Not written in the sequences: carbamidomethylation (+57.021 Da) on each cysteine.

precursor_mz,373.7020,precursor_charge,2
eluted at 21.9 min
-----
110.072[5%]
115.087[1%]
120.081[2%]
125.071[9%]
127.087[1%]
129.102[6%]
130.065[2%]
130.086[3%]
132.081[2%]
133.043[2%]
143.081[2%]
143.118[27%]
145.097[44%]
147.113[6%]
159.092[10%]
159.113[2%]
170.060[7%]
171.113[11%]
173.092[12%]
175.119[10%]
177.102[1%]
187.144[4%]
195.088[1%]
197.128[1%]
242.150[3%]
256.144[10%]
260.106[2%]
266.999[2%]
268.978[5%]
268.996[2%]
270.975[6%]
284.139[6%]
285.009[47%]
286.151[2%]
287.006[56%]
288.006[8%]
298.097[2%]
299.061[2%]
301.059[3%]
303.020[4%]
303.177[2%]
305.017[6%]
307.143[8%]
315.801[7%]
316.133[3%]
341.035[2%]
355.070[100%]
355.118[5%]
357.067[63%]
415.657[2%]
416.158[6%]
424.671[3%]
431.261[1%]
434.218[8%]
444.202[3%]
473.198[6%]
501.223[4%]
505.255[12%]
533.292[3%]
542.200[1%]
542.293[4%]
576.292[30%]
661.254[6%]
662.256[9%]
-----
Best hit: GLAAMQR, probability 98%
Modified residues: none; Theoretical neutral mass: 745.3905 Da; Precursor error: -1.4 ppm; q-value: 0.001; Source protein: Nadh dehydrogenase subunit 1 (A0A0F7SIU3); Location: 27-33; Organism: Phaffia rhodozyma; Measured neutral mass: 745.389 Da
Fragment assignments:
-----
110.072[5%] <unassigned>
115.087[1%] <unassigned>
120.081[2%] <unassigned>
125.071[9%] <unassigned>
127.087[1%] <unassigned>
129.102[6%] <unassigned>
130.065[2%] <unassigned>
130.086[3%] <unassigned>
132.081[2%] <unassigned>
133.043[2%] <unassigned>
143.081[2%] <unassigned>
143.118[27%] <a2+>
145.097[44%] <unassigned>
147.113[6%] <unassigned>
159.092[10%] <unassigned>
159.113[2%] <unassigned>
170.060[7%] <unassigned>
171.113[11%] <b2+>
173.092[12%] <unassigned>
175.119[10%] <y1+>
177.102[1%] <unassigned>
187.144[4%] <unassigned>
195.088[1%] <unassigned>
197.128[1%] <unassigned>
242.150[3%] <b3+>
256.144[10%] <unassigned>
260.106[2%] <unassigned>
266.999[2%] <unassigned>
268.978[5%] <unassigned>
268.996[2%] <unassigned>
270.975[6%] <unassigned>
284.139[6%] <unassigned>
285.009[47%] <unassigned>
286.151[2%] <y2-NH3+>
287.006[56%] <unassigned>
288.006[8%] <unassigned>
298.097[2%] <unassigned>
299.061[2%] <unassigned>
301.059[3%] <unassigned>
303.020[4%] <unassigned>
303.177[2%] <y2+>
305.017[6%] <unassigned>
307.143[8%] <unassigned>
315.801[7%] <unassigned>
316.133[3%] <unassigned>
341.035[2%] <unassigned>
355.070[100%] <unassigned>
355.118[5%] <unassigned>
357.067[63%] <unassigned>
415.657[2%] <unassigned>
416.158[6%] <unassigned>
424.671[3%] <unassigned>
431.261[1%] <unassigned>
434.218[8%] <y3+>
444.202[3%] <unassigned>
473.198[6%] <unassigned>
501.223[4%] <unassigned>
505.255[12%] <y4+>
533.292[3%] <unassigned>
542.200[1%] <unassigned>
542.293[4%] <unassigned>
576.292[30%] <y5+>
661.254[6%] <unassigned>
662.256[9%] <unassigned>
-----

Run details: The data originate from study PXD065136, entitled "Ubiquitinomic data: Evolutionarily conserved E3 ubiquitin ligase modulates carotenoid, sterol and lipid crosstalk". The analysed material came from Phaffia rhodozyma. The proteins were cleaved with trypsin. Fragmentation was carried out by HCD, with Q Exactive HF-X as the instrument.